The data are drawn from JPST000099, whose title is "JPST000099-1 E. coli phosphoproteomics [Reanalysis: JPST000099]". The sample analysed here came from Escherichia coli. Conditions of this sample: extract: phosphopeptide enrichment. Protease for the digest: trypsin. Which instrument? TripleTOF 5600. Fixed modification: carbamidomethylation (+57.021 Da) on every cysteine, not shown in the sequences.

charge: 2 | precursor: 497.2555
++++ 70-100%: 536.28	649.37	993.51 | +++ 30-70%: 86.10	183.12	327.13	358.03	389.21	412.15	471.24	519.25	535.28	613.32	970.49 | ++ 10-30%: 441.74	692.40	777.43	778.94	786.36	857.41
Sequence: ESGALFVDR
Est. probability: 99%
Alternative assignments: nothing close
Chemical formula: C43H68N12O15; Calculated mass: 992.4927 Da; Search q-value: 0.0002; Measured neutral mass: 992.496 Da
Peak identities: y4 536.28, y5 649.37, b4-H2O 327.13, y3 389.21, imm L/I 86.10, y4-NH3 519.25, y7 777.43